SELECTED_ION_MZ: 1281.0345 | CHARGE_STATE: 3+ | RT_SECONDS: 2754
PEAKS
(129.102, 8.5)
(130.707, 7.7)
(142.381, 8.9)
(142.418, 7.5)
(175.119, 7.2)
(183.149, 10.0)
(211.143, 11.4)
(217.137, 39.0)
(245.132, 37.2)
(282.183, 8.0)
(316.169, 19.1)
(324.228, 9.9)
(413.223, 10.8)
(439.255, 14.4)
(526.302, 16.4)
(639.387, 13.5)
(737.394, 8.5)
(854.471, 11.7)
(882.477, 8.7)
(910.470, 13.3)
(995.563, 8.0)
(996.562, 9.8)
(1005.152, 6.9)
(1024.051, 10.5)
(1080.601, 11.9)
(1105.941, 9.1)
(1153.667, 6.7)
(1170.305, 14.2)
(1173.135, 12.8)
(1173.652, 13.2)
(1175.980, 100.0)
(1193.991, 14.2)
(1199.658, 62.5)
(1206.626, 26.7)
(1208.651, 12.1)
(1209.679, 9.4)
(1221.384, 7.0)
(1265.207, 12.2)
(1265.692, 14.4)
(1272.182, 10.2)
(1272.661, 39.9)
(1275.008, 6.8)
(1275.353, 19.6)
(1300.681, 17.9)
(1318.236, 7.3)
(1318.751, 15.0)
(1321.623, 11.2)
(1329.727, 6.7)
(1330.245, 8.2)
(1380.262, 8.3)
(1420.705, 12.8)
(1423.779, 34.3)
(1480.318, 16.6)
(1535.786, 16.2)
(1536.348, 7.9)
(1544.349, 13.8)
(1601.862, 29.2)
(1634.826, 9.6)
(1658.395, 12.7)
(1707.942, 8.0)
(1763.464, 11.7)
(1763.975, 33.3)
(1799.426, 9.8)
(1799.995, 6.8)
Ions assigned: y1 +R = 175.12; y7 = 737.39; y12 = 1206.63; y14 +VD = 1420.71; y16 +VD = 1634.83; y18++ +GK = 910.47; y20++ +KV = 1024.05; y21++ +I = 1080.60; y23++ +GK = 1173.14; y24++ +A = 1208.65; y25++ +L = 1265.21; y26++ +E = 1329.73; y27++ +T = 1380.26; y28++ +S = 1423.78; y29++ +L = 1480.32; y30++ +Q = 1544.35; y31++ +D = 1601.86; y32++ +I = 1658.40; y34++ +PI = 1763.46; y34+++ = 1175.98; b2 +MI = 245.13; b3 +A = 316.17; b4 +P = 413.22; b5 +I = 526.30; b6 +I = 639.39; b8 +DQ = 882.48; b9 +L = 995.56; b22++ = 1153.67; b25++ +DVD = 1318.24; y24-H2O++ = 1199.66; b15-H2O = 1535.79; a2 = 217.14; precursor-H2O+++ = 1275.01; precursor-NH3+++ = 1275.35; int PI-CO = 183.15; int PI = 211.14; int IAP = 282.18; int PII = 324.23; int PIID = 439.26; b9 13C = 996.56; y34++ 13C = 1763.98
Peptide: MIAPIIDQLSTELAGKIKVGKVDVDANNGLAATYGVR, probability 0.99
Monoisotopic mass: 3840.0819 Da
Cleavages seen: 22 of 36
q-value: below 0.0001
Taxon: Akkermansia muciniphila
Stretches of unproven order: M1-I2, G15-K16, K18-V19, G20-K21, V24-D25, A26-L30, A31-V36

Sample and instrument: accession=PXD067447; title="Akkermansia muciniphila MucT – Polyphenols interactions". The biological material was derived from Akkermansia muciniphila ATCC BAA-835. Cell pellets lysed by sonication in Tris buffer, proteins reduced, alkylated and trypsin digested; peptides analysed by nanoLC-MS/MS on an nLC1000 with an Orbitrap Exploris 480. Sample details: strain: MucT (ATCC BAA-835); material: cells; medium: basal medium; treatment: vehicle control; time: 12 h. The protein sample was treated with trypsin for digestion. Spectra were recorded on Orbitrap Exploris 480 using HCD fragmentation.